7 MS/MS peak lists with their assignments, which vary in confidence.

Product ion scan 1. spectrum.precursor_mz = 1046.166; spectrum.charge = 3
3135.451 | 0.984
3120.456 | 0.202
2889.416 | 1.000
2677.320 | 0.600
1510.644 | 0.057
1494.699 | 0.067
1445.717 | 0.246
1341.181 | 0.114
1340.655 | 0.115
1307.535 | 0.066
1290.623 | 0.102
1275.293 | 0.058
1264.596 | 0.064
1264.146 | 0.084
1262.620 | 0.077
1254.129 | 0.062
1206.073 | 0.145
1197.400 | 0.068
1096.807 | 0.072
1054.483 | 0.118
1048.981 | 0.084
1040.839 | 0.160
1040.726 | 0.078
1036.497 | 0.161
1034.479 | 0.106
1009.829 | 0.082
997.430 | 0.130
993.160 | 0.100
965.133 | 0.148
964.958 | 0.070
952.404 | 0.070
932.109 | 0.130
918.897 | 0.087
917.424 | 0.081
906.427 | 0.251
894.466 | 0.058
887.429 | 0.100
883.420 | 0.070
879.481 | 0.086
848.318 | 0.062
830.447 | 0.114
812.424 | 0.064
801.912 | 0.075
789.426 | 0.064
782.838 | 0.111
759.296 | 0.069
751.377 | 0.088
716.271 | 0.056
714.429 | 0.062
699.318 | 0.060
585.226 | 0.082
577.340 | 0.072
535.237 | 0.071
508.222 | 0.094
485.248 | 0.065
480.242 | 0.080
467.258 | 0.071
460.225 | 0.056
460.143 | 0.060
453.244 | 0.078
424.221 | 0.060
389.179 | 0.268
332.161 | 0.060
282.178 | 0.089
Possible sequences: {"C[Carbamidomethyl]SPDPGLTALLSDHRGATYAFTGSHYWR": 0.60, "another sequence or form": 0.40}
Peaks accounted for:
3135.451 | 0.984 [?]
3120.456 | 0.202 [?]
2889.416 | 1.000 [y26]
2677.320 | 0.600 [y24]
1510.644 | 0.057 [?]
1494.699 | 0.067 [?]
1445.717 | 0.246 [?]
1341.181 | 0.114 [?]
1340.655 | 0.115 [?]
1307.535 | 0.066 [?]
1290.623 | 0.102 [y23²⁺]
1275.293 | 0.058 [?]
1264.596 | 0.064 [?]
1264.146 | 0.084 [?]
1262.620 | 0.077 [?]
1254.129 | 0.062 [?]
1206.073 | 0.145 [?]
1197.400 | 0.068 [?]
1096.807 | 0.072 [?]
1054.483 | 0.118 [y18-NH3²⁺]
1048.981 | 0.084 [?]
1040.839 | 0.160 [?]
1040.726 | 0.078 [?]
1036.497 | 0.161 [?]
1034.479 | 0.106 [?]
1009.829 | 0.082 [?]
997.430 | 0.130 [?]
993.160 | 0.100 [?]
965.133 | 0.148 [?]
964.958 | 0.070 [?]
952.404 | 0.070 [?]
932.109 | 0.130 [?]
918.897 | 0.087 [?]
917.424 | 0.081 [?]
906.427 | 0.251 [y7]
894.466 | 0.058 [?]
887.429 | 0.100 [?]
883.420 | 0.070 [?]
879.481 | 0.086 [?]
848.318 | 0.062 [?]
830.447 | 0.114 [?]
812.424 | 0.064 [?]
801.912 | 0.075 [?]
789.426 | 0.064 [?]
782.838 | 0.111 [?]
759.296 | 0.069 [?]
751.377 | 0.088 [?]
716.271 | 0.056 [?]
714.429 | 0.062 [?]
699.318 | 0.060 [?]
585.226 | 0.082 [?]
577.340 | 0.072 [?]
535.237 | 0.071 [?]
508.222 | 0.094 [?]
485.248 | 0.065 [?]
480.242 | 0.080 [int(PDPGL)]
467.258 | 0.071 [?]
460.225 | 0.056 [?]
460.143 | 0.060 [b4]
453.244 | 0.078 [?]
424.221 | 0.060 [?]
389.179 | 0.268 [?]
332.161 | 0.060 [?]
282.178 | 0.089 [?]

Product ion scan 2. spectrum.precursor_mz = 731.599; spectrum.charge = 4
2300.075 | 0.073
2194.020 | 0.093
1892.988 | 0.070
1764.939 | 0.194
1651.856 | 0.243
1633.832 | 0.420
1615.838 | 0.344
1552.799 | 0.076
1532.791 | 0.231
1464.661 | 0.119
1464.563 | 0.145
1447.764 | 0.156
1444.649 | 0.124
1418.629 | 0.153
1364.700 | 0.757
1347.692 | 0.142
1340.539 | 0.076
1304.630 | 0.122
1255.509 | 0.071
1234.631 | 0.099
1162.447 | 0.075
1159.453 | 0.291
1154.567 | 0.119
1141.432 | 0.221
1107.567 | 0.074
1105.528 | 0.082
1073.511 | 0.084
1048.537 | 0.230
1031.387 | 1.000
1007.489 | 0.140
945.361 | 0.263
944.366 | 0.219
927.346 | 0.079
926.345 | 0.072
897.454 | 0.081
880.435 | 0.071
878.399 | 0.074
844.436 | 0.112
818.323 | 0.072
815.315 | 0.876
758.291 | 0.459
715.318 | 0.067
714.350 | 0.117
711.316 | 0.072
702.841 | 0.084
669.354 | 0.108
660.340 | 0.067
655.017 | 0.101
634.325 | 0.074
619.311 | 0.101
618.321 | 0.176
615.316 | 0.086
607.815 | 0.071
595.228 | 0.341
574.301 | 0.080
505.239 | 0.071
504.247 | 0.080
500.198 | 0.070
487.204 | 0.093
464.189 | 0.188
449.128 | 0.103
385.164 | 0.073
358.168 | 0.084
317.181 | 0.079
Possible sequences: {"TKSPAEDKPEAPLVSTLQSEGYMC[Carbamidomethyl]ER": 0.90}
Modified residues: carbamidomethylation on C24
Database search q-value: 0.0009
Stretches of unproven order: T1-S3, P4-A11, P12-L13, V14-T16, C24-R26
Peaks accounted for:
2300.075 | 0.073 [?]
2194.020 | 0.093 [?]
1892.988 | 0.070 [b18]
1764.939 | 0.194 [b17]
1651.856 | 0.243 [b16]
1633.832 | 0.420 [b16-H2O]
1615.838 | 0.344 [?]
1552.799 | 0.076 [?]
1532.791 | 0.231 [b15-H2O]
1464.661 | 0.119 [?]
1464.563 | 0.145 [?]
1447.764 | 0.156 [?]
1444.649 | 0.124 [?]
1418.629 | 0.153 [?]
1364.700 | 0.757 [b13]
1347.692 | 0.142 [b13-NH3]
1340.539 | 0.076 [?]
1304.630 | 0.122 [?]
1255.509 | 0.071 [y10-NH3]
1234.631 | 0.099 [?]
1162.447 | 0.075 [?]
1159.453 | 0.291 [y9]
1154.567 | 0.119 [b11]
1141.432 | 0.221 [y9-H2O]
1107.567 | 0.074 [?]
1105.528 | 0.082 [?]
1073.511 | 0.084 [?]
1048.537 | 0.230 [?]
1031.387 | 1.000 [y8]
1007.489 | 0.140 [?]
945.361 | 0.263 [?]
944.366 | 0.219 [y7]
927.346 | 0.079 [y7-H2O 13C]
926.345 | 0.072 [y7-H2O]
897.454 | 0.081 [?]
880.435 | 0.071 [?]
878.399 | 0.074 [?]
844.436 | 0.112 [?]
818.323 | 0.072 [?]
815.315 | 0.876 [y6]
758.291 | 0.459 [y5]
715.318 | 0.067 [?]
714.350 | 0.117 [?]
711.316 | 0.072 [?]
702.841 | 0.084 [?]
669.354 | 0.108 [?]
660.340 | 0.067 [?]
655.017 | 0.101 [?]
634.325 | 0.074 [?]
619.311 | 0.101 [?]
618.321 | 0.176 [?]
615.316 | 0.086 [?]
607.815 | 0.071 [?]
595.228 | 0.341 [y4]
574.301 | 0.080 [?]
505.239 | 0.071 [?]
504.247 | 0.080 [?]
500.198 | 0.070 [?]
487.204 | 0.093 [?]
464.189 | 0.188 [y3]
449.128 | 0.103 [?]
385.164 | 0.073 [?]
358.168 | 0.084 [?]
317.181 | 0.079 [b3]

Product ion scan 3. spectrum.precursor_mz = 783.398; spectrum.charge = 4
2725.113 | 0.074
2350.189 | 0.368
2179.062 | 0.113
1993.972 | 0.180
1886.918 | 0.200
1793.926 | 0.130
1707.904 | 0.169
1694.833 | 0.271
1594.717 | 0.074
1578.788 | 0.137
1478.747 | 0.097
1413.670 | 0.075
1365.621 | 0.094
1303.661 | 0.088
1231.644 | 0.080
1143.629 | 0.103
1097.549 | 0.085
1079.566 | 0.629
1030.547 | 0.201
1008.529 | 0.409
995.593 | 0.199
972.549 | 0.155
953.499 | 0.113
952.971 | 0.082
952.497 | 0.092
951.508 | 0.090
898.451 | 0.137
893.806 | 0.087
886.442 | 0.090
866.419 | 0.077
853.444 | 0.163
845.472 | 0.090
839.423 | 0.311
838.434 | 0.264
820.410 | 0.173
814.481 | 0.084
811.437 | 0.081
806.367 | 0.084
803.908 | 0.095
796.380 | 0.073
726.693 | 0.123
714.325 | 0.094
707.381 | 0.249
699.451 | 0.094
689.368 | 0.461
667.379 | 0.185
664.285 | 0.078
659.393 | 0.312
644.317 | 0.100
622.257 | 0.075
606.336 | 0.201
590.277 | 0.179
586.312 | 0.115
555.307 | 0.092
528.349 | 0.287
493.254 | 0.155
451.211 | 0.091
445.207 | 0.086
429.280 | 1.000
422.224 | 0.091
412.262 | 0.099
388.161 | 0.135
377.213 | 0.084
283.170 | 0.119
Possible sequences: {"GGHLQLTMLGAMQVSQYGDLANWMVPGKK": 0.98}
Modified residues: none
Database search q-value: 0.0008
Stretches of unproven order: G1-Q5, M12-S15, Y17-D19, A21-N22, P26-K29
Peaks accounted for:
2725.113 | 0.074 [?]
2350.189 | 0.368 [?]
2179.062 | 0.113 [?]
1993.972 | 0.180 [?]
1886.918 | 0.200 [?]
1793.926 | 0.130 [?]
1707.904 | 0.169 [?]
1694.833 | 0.271 [?]
1594.717 | 0.074 [?]
1578.788 | 0.137 [?]
1478.747 | 0.097 [y13]
1413.670 | 0.075 [?]
1365.621 | 0.094 [?]
1303.661 | 0.088 [?]
1231.644 | 0.080 [?]
1143.629 | 0.103 [y10]
1097.549 | 0.085 [?]
1079.566 | 0.629 [b11]
1030.547 | 0.201 [y9]
1008.529 | 0.409 [b10]
995.593 | 0.199 [?]
972.549 | 0.155 [?]
953.499 | 0.113 [?]
952.971 | 0.082 [?]
952.497 | 0.092 [?]
951.508 | 0.090 [b9]
898.451 | 0.137 [?]
893.806 | 0.087 [?]
886.442 | 0.090 [?]
866.419 | 0.077 [?]
853.444 | 0.163 [?]
845.472 | 0.090 [y7]
839.423 | 0.311 [?]
838.434 | 0.264 [b8]
820.410 | 0.173 [b8-H2O]
814.481 | 0.084 [?]
811.437 | 0.081 [?]
806.367 | 0.084 [?]
803.908 | 0.095 [y14²⁺]
796.380 | 0.073 [?]
726.693 | 0.123 [?]
714.325 | 0.094 [?]
707.381 | 0.249 [b7]
699.451 | 0.094 [?]
689.368 | 0.461 [b7-H2O]
667.379 | 0.185 [?]
664.285 | 0.078 [?]
659.393 | 0.312 [y6]
644.317 | 0.100 [?]
622.257 | 0.075 [?]
606.336 | 0.201 [b6]
590.277 | 0.179 [?]
586.312 | 0.115 [?]
555.307 | 0.092 [?]
528.349 | 0.287 [y5]
493.254 | 0.155 [b5]
451.211 | 0.091 [?]
445.207 | 0.086 [?]
429.280 | 1.000 [y4]
422.224 | 0.091 [?]
412.262 | 0.099 [y4-NH3]
388.161 | 0.135 [?]
377.213 | 0.084 [?]
283.170 | 0.119 [?]

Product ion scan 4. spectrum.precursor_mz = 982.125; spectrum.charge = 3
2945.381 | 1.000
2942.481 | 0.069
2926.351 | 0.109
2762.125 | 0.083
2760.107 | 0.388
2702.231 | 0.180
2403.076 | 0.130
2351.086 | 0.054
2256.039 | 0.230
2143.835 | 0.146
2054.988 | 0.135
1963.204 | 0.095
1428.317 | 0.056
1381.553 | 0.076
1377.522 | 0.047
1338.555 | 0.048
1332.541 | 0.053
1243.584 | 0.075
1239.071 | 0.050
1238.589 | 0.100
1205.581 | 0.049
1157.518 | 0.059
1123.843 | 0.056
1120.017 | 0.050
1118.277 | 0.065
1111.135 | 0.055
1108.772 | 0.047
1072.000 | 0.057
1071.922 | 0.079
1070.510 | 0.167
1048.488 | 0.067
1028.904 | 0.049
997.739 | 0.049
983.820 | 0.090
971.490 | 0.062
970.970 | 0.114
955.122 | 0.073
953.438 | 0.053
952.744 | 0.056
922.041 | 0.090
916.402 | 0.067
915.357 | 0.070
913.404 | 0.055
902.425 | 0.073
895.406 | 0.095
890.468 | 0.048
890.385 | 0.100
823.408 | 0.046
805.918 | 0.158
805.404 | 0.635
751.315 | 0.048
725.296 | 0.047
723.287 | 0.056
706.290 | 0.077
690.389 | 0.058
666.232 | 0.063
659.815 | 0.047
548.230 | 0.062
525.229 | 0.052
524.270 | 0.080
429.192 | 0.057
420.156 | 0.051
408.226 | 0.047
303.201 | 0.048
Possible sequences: {"EILDAM[Oxidation]NSDC[Carbamidomethyl]GIPLTHLQVDGGMTANR": 0.90}
Modified residues: oxidation on M6 and carbamidomethylation on C10
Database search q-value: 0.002
Stretches of unproven order: E1-I2, L3-A5, N7-S8, D9-C10, G11-I12, P13-L17, Q18-D20, G21-R27
Peaks accounted for:
2945.381 | 1.000 [?]
2942.481 | 0.069 [?]
2926.351 | 0.109 [?]
2762.125 | 0.083 [?]
2760.107 | 0.388 [?]
2702.231 | 0.180 [y25]
2403.076 | 0.130 [y22]
2351.086 | 0.054 [?]
2256.039 | 0.230 [y21]
2143.835 | 0.146 [?]
2054.988 | 0.135 [y19]
1963.204 | 0.095 [?]
1428.317 | 0.056 [?]
1381.553 | 0.076 [?]
1377.522 | 0.047 [?]
1338.555 | 0.048 [?]
1332.541 | 0.053 [?]
1243.584 | 0.075 [?]
1239.071 | 0.050 [?]
1238.589 | 0.100 [?]
1205.581 | 0.049 [?]
1157.518 | 0.059 [?]
1123.843 | 0.056 [?]
1120.017 | 0.050 [b20²⁺]
1118.277 | 0.065 [?]
1111.135 | 0.055 [?]
1108.772 | 0.047 [?]
1072.000 | 0.057 [?]
1071.922 | 0.079 [?]
1070.510 | 0.167 [?]
1048.488 | 0.067 [y10]
1028.904 | 0.049 [?]
997.739 | 0.049 [?]
983.820 | 0.090 [?]
971.490 | 0.062 [?]
970.970 | 0.114 [?]
955.122 | 0.073 [?]
953.438 | 0.053 [?]
952.744 | 0.056 [?]
922.041 | 0.090 [?]
916.402 | 0.067 [?]
915.357 | 0.070 [?]
913.404 | 0.055 [?]
902.425 | 0.073 [y9-H2O]
895.406 | 0.095 [?]
890.468 | 0.048 [y17²⁺]
890.385 | 0.100 [b8]
823.408 | 0.046 [?]
805.918 | 0.158 [?]
805.404 | 0.635 [y15²⁺]
751.315 | 0.048 [?]
725.296 | 0.047 [?]
723.287 | 0.056 [?]
706.290 | 0.077 [?]
690.389 | 0.058 [int(PLTHLQ)]
666.232 | 0.063 [?]
659.815 | 0.047 [?]
548.230 | 0.062 [?]
525.229 | 0.052 [?]
524.270 | 0.080 [b5-H2O]
429.192 | 0.057 [?]
420.156 | 0.051 [int(AM[Oxidation]NS)]
408.226 | 0.047 [?]
303.201 | 0.048 [?]

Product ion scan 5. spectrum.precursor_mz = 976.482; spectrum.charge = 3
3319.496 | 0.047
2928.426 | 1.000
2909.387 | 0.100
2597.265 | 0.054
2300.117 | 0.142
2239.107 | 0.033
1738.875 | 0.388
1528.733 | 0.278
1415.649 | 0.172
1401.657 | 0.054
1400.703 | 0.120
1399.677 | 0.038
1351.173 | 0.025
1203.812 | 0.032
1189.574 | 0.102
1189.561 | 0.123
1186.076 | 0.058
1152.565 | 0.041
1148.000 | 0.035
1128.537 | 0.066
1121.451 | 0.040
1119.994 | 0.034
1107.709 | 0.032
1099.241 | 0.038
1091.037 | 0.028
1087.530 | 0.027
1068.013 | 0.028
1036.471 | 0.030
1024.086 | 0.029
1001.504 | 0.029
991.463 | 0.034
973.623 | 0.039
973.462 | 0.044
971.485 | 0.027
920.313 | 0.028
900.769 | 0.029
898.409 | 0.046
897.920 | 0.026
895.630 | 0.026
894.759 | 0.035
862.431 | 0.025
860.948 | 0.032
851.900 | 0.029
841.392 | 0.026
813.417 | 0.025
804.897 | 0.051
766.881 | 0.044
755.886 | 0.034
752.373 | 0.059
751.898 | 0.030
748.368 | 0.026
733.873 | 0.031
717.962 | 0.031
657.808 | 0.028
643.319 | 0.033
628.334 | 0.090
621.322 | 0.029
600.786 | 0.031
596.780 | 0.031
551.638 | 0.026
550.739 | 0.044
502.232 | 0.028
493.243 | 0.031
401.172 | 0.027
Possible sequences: {"EVTVQAPEHHEGTIPIPTQDQANYPR": 0.90}
Modified residues: none
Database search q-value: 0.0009
Stretches of unproven order: E1-Q5, P7-H10, E11-G12, P15-I16, P17-T18, Q19-D20, Q21-R26
Peaks accounted for:
3319.496 | 0.047 [?]
2928.426 | 1.000 [?]
2909.387 | 0.100 [?]
2597.265 | 0.054 [?]
2300.117 | 0.142 [y20]
2239.107 | 0.033 [?]
1738.875 | 0.388 [b16]
1528.733 | 0.278 [b14]
1415.649 | 0.172 [b13]
1401.657 | 0.054 [?]
1400.703 | 0.120 [?]
1399.677 | 0.038 [y12]
1351.173 | 0.025 [?]
1203.812 | 0.032 [?]
1189.574 | 0.102 [?]
1189.561 | 0.123 [y10]
1186.076 | 0.058 [y21²⁺]
1152.565 | 0.041 [?]
1148.000 | 0.035 [?]
1128.537 | 0.066 [b10]
1121.451 | 0.040 [?]
1119.994 | 0.034 [?]
1107.709 | 0.032 [?]
1099.241 | 0.038 [?]
1091.037 | 0.028 [?]
1087.530 | 0.027 [?]
1068.013 | 0.028 [?]
1036.471 | 0.030 [?]
1024.086 | 0.029 [?]
1001.504 | 0.029 [?]
991.463 | 0.034 [y8]
973.623 | 0.039 [?]
973.462 | 0.044 [b9-H2O]
971.485 | 0.027 [?]
920.313 | 0.028 [?]
900.769 | 0.029 [?]
898.409 | 0.046 [?]
897.920 | 0.026 [?]
895.630 | 0.026 [?]
894.759 | 0.035 [?]
862.431 | 0.025 [?]
860.948 | 0.032 [b16-H2O²⁺]
851.900 | 0.029 [?]
841.392 | 0.026 [?]
813.417 | 0.025 [?]
804.897 | 0.051 [b15-NH3²⁺]
766.881 | 0.044 [?]
755.886 | 0.034 [?]
752.373 | 0.059 [?]
751.898 | 0.030 [?]
748.368 | 0.026 [y6]
733.873 | 0.031 [?]
717.962 | 0.031 [?]
657.808 | 0.028 [b12²⁺]
643.319 | 0.033 [y11-NH3²⁺]
628.334 | 0.090 [b6]
621.322 | 0.029 [?]
600.786 | 0.031 [?]
596.780 | 0.031 [?]
551.638 | 0.026 [?]
550.739 | 0.044 [?]
502.232 | 0.028 [?]
493.243 | 0.031 [?]
401.172 | 0.027 [?]

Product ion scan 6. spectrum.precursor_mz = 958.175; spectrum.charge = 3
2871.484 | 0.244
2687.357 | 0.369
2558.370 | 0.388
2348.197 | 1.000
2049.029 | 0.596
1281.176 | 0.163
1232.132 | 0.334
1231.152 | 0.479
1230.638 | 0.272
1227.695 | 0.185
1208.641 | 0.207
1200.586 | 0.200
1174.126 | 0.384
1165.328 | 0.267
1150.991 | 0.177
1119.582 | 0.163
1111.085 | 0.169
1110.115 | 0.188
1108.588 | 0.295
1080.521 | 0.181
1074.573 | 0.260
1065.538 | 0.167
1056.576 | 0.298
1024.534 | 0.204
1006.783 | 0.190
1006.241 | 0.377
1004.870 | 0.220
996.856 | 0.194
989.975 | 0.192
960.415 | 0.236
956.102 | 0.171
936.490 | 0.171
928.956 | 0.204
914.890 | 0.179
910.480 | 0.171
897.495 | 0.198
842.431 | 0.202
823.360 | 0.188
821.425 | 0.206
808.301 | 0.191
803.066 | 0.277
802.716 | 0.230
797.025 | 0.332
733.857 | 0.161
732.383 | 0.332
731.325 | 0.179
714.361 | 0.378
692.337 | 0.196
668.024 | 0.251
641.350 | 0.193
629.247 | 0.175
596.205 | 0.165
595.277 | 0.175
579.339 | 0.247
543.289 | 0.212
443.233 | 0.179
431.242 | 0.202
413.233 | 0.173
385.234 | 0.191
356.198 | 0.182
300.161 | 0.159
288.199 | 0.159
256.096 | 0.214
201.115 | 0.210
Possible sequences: {"LAEVLEAVMPHLDQTPSPLVSSVFHR": 0.60, "another sequence or form": 0.40}
Peaks accounted for:
2871.484 | 0.244 [?]
2687.357 | 0.369 [?]
2558.370 | 0.388 [?]
2348.197 | 1.000 [?]
2049.029 | 0.596 [?]
1281.176 | 0.163 [b24²⁺]
1232.132 | 0.334 [?]
1231.152 | 0.479 [?]
1230.638 | 0.272 [y22²⁺]
1227.695 | 0.185 [?]
1208.641 | 0.207 [y11-NH3]
1200.586 | 0.200 [?]
1174.126 | 0.384 [?]
1165.328 | 0.267 [?]
1150.991 | 0.177 [?]
1119.582 | 0.163 [?]
1111.085 | 0.169 [?]
1110.115 | 0.188 [?]
1108.588 | 0.295 [?]
1080.521 | 0.181 [?]
1074.573 | 0.260 [?]
1065.538 | 0.167 [y19-NH3²⁺]
1056.576 | 0.298 [?]
1024.534 | 0.204 [y18²⁺]
1006.783 | 0.190 [?]
1006.241 | 0.377 [?]
1004.870 | 0.220 [?]
996.856 | 0.194 [?]
989.975 | 0.192 [?]
960.415 | 0.236 [?]
956.102 | 0.171 [?]
936.490 | 0.171 [?]
928.956 | 0.204 [?]
914.890 | 0.179 [?]
910.480 | 0.171 [y16²⁺]
897.495 | 0.198 [?]
842.431 | 0.202 [?]
823.360 | 0.188 [?]
821.425 | 0.206 [?]
808.301 | 0.191 [?]
803.066 | 0.277 [?]
802.716 | 0.230 [?]
797.025 | 0.332 [?]
733.857 | 0.161 [?]
732.383 | 0.332 [y6]
731.325 | 0.179 [?]
714.361 | 0.378 [y6-H2O]
692.337 | 0.196 [?]
668.024 | 0.251 [?]
641.350 | 0.193 [?]
629.247 | 0.175 [?]
596.205 | 0.165 [?]
595.277 | 0.175 [?]
579.339 | 0.247 [?]
543.289 | 0.212 [?]
443.233 | 0.179 [?]
431.242 | 0.202 [?]
413.233 | 0.173 [b4]
385.234 | 0.191 [?]
356.198 | 0.182 [?]
300.161 | 0.159 [?]
288.199 | 0.159 [?]
256.096 | 0.214 [?]
201.115 | 0.210 [?]

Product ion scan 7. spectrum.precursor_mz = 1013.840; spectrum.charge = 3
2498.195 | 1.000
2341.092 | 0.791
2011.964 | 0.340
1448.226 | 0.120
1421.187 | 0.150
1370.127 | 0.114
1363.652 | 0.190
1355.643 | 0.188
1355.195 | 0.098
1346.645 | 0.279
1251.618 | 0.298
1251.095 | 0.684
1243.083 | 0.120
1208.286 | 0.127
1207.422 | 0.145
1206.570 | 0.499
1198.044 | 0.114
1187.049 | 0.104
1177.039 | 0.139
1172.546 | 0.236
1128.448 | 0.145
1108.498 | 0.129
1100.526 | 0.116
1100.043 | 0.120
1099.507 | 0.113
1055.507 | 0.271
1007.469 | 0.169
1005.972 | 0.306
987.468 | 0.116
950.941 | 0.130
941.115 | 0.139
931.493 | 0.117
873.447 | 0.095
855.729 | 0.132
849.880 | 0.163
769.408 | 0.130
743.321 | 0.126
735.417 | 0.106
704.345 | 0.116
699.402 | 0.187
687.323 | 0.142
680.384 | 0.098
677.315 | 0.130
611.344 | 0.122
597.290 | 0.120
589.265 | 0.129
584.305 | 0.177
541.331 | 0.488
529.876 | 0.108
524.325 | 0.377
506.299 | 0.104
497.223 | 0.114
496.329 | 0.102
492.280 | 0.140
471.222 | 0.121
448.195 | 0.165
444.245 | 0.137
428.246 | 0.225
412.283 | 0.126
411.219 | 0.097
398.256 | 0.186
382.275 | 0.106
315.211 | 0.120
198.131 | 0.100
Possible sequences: {"TVLNLSASGSVISLSGSNPMHDASMWHLK": 0.90}
Modified residues: none
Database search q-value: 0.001
Stretches of unproven order: T1-L3, S8-S10, I12-H21, D22-K29
Peaks accounted for:
2498.195 | 1.000 [?]
2341.092 | 0.791 [y22]
2011.964 | 0.340 [?]
1448.226 | 0.120 [?]
1421.187 | 0.150 [?]
1370.127 | 0.114 [?]
1363.652 | 0.190 [y26²⁺]
1355.643 | 0.188 [?]
1355.195 | 0.098 [?]
1346.645 | 0.279 [?]
1251.618 | 0.298 [?]
1251.095 | 0.684 [?]
1243.083 | 0.120 [?]
1208.286 | 0.127 [?]
1207.422 | 0.145 [?]
1206.570 | 0.499 [y23²⁺]
1198.044 | 0.114 [y23-NH3²⁺]
1187.049 | 0.104 [?]
1177.039 | 0.139 [?]
1172.546 | 0.236 [?]
1128.448 | 0.145 [?]
1108.498 | 0.129 [?]
1100.526 | 0.116 [?]
1100.043 | 0.120 [?]
1099.507 | 0.113 [?]
1055.507 | 0.271 [y19²⁺]
1007.469 | 0.169 [?]
1005.972 | 0.306 [y18²⁺]
987.468 | 0.116 [y8]
950.941 | 0.130 [?]
941.115 | 0.139 [?]
931.493 | 0.117 [?]
873.447 | 0.095 [?]
855.729 | 0.132 [?]
849.880 | 0.163 [?]
769.408 | 0.130 [b8-NH3]
743.321 | 0.126 [?]
735.417 | 0.106 [?]
704.345 | 0.116 [?]
699.402 | 0.187 [b7]
687.323 | 0.142 [?]
680.384 | 0.098 [?]
677.315 | 0.130 [?]
611.344 | 0.122 [b6-NH3]
597.290 | 0.120 [?]
589.265 | 0.129 [?]
584.305 | 0.177 [?]
541.331 | 0.488 [b5]
529.876 | 0.108 [?]
524.325 | 0.377 [?]
506.299 | 0.104 [?]
497.223 | 0.114 [?]
496.329 | 0.102 [?]
492.280 | 0.140 [?]
471.222 | 0.121 [?]
448.195 | 0.165 [?]
444.245 | 0.137 [?]
428.246 | 0.225 [b4]
412.283 | 0.126 [?]
411.219 | 0.097 [b4-NH3]
398.256 | 0.186 [?]
382.275 | 0.106 [?]
315.211 | 0.120 [?]
198.131 | 0.100 [?]

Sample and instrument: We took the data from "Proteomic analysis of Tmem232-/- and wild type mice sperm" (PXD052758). The origin of the sample is Mus musculus. The study asks how loss of the transmembrane protein TMEM232 causes immotile, malformed sperm and male infertility in mice. Sperm from caudal epididymides of three Tmem232 knockout and three wild-type adult mice were compared by TMT-labelled quantitative proteomics. Proteolysis: trypsin. Mass spectrometer used: timsTOF Pro. Charge deconvolution was applied to those fragments whose charge was readable.